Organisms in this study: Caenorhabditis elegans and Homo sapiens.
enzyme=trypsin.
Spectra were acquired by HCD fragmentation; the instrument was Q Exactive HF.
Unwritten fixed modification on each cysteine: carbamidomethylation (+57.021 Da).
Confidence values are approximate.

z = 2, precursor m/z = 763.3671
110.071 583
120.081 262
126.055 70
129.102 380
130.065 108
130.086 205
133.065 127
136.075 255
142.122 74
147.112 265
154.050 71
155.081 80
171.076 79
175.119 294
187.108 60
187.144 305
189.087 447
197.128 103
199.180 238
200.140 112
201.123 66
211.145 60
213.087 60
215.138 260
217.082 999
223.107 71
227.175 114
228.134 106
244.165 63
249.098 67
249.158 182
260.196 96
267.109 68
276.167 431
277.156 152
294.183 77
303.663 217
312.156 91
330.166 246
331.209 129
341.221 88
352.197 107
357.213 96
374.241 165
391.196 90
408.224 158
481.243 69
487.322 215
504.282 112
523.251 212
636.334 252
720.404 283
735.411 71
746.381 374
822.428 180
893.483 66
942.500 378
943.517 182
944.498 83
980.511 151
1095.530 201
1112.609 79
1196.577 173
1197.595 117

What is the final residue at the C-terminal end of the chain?
Lysine, symbol K.

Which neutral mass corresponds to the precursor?
1524.720 Da, which is the difference m/z − 1.00728 multiplied by 2.

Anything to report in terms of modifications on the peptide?
No, none to report.

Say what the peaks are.
b2 = 217.08; a2 = 189.09; y1-H2O = 129.10; y1 = 147.11; immonium F = 120.08; y5 = 636.33; b3 = 330.17; y4 = 523.25; y1-NH3 = 130.09; y10 = 1095.53; y7 = 822.43; y11 = 1196.58; y3 = 408.22; y2-NH3 = 277.16; y9 = 980.51; b3-H2O = 312.16; y3-NH3 = 391.20; y2 = 294.18

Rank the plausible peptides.
* SELTDSASVLDNFK, probability 0.90

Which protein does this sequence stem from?
Striatin (STRN, O43815, Homo sapiens), residues 222 to 235.

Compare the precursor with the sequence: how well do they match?
Expected m/z 763.3727; deviation -7.3 ppm.

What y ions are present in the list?
y1, y2, y3, y4, y5, y7, y9, y10 and y11.

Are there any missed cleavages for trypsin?
It has none.